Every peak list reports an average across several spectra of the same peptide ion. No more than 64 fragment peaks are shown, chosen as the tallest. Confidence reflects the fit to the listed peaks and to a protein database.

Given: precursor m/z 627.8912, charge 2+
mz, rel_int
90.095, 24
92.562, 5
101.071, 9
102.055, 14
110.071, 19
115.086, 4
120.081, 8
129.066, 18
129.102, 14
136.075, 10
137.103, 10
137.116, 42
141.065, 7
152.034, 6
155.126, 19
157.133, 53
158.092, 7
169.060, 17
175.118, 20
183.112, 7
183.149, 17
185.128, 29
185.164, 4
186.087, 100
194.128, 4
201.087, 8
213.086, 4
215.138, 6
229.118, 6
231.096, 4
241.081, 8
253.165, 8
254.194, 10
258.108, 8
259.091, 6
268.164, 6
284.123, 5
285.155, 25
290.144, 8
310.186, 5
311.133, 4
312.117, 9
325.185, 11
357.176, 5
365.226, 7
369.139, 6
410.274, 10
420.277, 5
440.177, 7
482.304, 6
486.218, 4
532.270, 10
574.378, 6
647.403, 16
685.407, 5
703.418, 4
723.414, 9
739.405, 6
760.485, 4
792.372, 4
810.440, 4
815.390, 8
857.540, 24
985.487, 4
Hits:
1. GQVLPIGGLK(+8.01)EK(+8.01) (99%)
Mods: a heavy SILAC label on K10 and a heavy SILAC label on K12
Chemical formula: C44[13C]12H99N11[15N]4O16
Explained intensity: 40%
Bond coverage: 7 of 11
Source protein: Lon protease (lon, P0A9M0)
Protein's organism: Escherichia coli
Residues whose order the peaks leave open: G1-Q2, G7-L9, K10-E11
Fragment ions:
- imm(Q), 101.071
- imm(E), 102.055
- y1-H2O, 137.116
- y1, 155.126
- a2, 158.092
- b2-NH3, 169.060
- b2, 186.087
- internal PIG, 268.164
- b3, 285.155
- internal PIGG, 325.185
- y3, 420.277
- internal PIGGLK(+8.01), 574.378
- y6, 647.403
- y7, 760.485
- y8, 857.540

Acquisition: Sample species: Escherichia coli. Dissociation method: HCD.